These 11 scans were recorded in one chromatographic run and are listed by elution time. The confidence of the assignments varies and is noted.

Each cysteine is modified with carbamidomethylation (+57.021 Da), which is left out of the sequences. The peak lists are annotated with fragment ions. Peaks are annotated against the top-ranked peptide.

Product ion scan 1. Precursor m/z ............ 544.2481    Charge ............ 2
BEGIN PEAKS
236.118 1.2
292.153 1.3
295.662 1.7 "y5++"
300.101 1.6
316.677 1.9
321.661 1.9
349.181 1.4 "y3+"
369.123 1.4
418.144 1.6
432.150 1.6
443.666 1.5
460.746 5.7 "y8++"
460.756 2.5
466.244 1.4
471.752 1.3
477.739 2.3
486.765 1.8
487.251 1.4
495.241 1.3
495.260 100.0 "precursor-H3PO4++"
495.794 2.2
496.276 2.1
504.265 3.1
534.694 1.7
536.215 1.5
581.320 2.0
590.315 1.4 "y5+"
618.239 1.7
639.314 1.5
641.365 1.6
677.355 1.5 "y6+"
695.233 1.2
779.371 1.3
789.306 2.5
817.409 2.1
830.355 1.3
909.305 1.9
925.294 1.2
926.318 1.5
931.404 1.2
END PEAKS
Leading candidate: S[Phospho]RSSQLSSR
Est. probability: 95%
Formula: C38H71N16O19P
Calculated mass: 1086.4819 Da
Mass error: -0.2 ppm
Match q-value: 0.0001

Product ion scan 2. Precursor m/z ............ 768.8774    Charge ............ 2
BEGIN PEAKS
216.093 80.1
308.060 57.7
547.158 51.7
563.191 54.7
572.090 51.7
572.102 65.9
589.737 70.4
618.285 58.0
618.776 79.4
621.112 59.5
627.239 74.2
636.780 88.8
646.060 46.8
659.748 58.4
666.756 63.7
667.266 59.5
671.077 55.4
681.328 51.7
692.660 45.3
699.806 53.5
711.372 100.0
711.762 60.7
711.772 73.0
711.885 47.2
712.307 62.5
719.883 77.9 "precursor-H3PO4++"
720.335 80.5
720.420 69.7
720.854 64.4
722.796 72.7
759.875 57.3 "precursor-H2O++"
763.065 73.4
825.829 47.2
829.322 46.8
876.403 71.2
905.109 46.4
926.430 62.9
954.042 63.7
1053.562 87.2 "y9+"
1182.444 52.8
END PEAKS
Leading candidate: S[Phospho]KTSPVTQQPQQK
Est. probability: 35%
Other contenders: SKTS[Phospho]PVTQQPQQK (confidence 25%); something unlisted (confidence 40%)

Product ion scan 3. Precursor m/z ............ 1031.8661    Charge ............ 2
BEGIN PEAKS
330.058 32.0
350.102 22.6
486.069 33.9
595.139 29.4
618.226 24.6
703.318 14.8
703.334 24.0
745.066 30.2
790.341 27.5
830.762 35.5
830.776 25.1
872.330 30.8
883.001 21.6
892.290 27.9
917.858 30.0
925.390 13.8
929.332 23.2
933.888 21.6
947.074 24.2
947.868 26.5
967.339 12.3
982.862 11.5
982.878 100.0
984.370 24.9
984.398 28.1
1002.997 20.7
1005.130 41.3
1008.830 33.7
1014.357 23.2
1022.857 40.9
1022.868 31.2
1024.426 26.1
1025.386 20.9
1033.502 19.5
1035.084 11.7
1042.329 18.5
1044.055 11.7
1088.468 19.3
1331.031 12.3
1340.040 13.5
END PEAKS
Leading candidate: not identified

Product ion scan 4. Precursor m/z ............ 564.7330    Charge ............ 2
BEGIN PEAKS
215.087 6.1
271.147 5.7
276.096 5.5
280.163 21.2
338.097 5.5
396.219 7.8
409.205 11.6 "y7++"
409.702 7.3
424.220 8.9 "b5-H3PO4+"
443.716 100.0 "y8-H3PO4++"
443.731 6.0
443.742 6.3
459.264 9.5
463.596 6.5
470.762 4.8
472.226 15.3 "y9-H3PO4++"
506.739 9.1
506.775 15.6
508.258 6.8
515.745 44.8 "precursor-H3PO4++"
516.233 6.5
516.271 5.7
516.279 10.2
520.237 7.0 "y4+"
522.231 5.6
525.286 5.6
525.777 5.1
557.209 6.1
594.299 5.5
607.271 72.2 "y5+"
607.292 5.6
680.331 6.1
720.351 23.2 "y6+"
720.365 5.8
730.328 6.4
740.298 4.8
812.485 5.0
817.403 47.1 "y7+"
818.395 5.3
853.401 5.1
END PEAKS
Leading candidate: SGS[Phospho]PISSEER
Est. probability: 99%
Formula: C41H70N13O22P
Calculated mass: 1127.4496 Da
Mass error: +1.6 ppm
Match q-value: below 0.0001

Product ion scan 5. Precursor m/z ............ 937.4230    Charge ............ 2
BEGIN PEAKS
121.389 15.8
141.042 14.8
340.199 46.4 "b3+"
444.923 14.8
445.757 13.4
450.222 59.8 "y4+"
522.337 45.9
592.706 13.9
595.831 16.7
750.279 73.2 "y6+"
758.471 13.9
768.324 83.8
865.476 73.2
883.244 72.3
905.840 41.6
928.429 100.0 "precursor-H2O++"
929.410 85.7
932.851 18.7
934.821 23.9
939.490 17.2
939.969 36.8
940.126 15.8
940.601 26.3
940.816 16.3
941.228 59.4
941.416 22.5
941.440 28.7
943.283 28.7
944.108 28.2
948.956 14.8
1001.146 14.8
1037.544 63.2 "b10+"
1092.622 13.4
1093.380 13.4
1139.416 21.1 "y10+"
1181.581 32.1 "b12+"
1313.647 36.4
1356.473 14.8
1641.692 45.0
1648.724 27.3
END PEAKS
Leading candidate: KPNPLANSNTSGY[Phospho]SESK
Est. probability: 85%
Other contenders: something unlisted (confidence 15%)
Formula: C75H121N22O32P
Calculated mass: 1872.8255 Da
Mass error: +3.2 ppm
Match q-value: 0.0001

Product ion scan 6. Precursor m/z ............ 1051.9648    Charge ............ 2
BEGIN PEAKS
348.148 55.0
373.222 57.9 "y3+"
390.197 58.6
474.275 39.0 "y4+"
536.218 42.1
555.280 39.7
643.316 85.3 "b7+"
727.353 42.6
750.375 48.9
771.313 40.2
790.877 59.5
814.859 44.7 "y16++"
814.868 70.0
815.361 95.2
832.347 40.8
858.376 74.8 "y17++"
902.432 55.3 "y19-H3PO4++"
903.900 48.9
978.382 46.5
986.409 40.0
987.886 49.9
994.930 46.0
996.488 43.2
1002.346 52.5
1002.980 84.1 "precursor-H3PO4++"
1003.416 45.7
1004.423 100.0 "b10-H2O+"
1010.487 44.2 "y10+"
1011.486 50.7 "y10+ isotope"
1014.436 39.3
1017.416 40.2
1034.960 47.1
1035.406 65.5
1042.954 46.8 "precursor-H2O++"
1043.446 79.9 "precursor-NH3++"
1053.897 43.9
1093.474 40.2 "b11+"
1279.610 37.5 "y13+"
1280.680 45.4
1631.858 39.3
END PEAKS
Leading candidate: SNVSSPAT[Phospho]PTASSSSSTTPTR
Est. probability: 75%
Other contenders: something unlisted (confidence 25%)

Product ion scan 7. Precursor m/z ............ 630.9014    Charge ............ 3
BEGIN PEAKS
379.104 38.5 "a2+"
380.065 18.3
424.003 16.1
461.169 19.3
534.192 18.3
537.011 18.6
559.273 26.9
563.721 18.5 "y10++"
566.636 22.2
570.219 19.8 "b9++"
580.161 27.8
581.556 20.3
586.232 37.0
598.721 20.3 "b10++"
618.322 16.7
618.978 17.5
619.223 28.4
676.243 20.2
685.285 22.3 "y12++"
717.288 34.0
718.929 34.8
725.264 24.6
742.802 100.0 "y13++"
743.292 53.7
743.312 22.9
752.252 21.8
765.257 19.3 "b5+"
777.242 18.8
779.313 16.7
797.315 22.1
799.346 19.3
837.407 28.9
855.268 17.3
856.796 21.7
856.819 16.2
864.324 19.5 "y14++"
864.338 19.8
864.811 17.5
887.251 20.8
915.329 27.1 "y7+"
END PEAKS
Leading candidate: YY[Phospho]DSRPGGYGY[Phospho]GYGR
Est. probability: 50%
Other contenders: YY[Phospho]DSRPGGYGYGY[Phospho]GR (confidence 25%); YY[Phospho]DSRPGGY[Phospho]GYGYGR (confidence 15%)

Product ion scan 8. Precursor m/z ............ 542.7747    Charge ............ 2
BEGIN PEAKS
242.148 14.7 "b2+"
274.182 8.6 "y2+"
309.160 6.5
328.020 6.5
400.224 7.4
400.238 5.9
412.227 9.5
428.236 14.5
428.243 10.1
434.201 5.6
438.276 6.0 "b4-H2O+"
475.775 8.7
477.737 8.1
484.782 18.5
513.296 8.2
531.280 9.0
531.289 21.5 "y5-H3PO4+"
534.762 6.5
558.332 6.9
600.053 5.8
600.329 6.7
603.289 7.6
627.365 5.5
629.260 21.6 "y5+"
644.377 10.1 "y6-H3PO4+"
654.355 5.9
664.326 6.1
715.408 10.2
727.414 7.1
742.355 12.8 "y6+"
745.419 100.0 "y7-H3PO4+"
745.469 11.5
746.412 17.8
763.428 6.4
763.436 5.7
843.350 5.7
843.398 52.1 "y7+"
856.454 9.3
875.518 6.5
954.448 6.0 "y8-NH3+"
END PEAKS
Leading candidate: IQTLTSS[Phospho]VR
Est. probability: 60%
Other contenders: IQTLTS[Phospho]SVR (confidence 20%); IQTLT[Phospho]SSVR (confidence 20%)

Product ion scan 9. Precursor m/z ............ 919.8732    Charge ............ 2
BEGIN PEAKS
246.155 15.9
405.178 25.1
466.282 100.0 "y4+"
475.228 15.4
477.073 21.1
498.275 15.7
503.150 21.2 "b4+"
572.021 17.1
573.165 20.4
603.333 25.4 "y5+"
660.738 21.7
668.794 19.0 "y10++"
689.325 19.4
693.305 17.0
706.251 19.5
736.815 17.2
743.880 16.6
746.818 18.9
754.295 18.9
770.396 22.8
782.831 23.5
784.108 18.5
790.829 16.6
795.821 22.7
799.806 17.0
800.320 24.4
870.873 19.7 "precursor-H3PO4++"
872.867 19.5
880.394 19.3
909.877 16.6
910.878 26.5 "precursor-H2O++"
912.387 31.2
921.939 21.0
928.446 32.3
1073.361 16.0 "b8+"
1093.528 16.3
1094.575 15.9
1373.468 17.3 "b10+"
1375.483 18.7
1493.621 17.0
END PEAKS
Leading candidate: STAY[Phospho]EDYYYHPPPR
Est. probability: 45%
Other contenders: S[Phospho]TAYEDYYYHPPPR (confidence 20%); STAYEDY[Phospho]YYHPPPR (confidence 10%); something unlisted (confidence 25%)

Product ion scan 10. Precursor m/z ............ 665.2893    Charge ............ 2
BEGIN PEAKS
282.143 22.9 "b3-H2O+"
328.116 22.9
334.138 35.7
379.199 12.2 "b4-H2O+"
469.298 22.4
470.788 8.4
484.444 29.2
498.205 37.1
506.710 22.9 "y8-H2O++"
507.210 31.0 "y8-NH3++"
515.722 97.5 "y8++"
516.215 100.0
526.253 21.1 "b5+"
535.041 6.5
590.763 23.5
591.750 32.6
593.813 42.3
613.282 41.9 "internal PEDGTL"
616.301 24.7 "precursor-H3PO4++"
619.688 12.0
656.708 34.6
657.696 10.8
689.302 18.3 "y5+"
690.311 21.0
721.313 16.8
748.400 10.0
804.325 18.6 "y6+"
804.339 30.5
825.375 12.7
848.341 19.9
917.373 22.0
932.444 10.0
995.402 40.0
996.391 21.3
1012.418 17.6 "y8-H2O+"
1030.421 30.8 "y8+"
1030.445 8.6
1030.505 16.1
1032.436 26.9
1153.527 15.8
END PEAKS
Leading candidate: EGLPEDGTLY[Phospho]R
Est. probability: 65%
Other contenders: EGLPEDGT[Phospho]LYR (confidence 25%)

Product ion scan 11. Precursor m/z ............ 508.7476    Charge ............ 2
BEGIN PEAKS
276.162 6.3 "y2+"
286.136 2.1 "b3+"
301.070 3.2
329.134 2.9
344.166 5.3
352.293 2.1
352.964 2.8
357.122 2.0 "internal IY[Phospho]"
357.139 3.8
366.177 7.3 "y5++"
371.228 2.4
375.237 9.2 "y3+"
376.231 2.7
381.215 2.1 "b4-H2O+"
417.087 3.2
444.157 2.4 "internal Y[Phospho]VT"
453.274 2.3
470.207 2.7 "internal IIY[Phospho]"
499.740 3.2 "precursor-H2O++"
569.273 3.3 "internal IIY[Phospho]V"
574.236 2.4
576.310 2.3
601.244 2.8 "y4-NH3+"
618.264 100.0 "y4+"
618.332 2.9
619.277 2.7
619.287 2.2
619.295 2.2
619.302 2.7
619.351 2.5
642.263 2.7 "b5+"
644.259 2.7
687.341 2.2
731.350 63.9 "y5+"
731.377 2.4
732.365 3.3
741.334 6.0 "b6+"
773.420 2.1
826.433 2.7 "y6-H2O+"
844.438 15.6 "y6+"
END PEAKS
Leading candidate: GDIIY[Phospho]VTR
Est. probability: 99%
Formula: C42H70N11O16P
Calculated mass: 1015.4740 Da
Mass error: +6.6 ppm
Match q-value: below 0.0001

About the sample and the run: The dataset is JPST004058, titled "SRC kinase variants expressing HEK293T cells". The sample was obtained from Homo sapiens. Sample conditions: strain: HEK293T; material: cell lysate; extract: TiO2 phosphopeptide enrichment. Digestion enzyme: trypsin.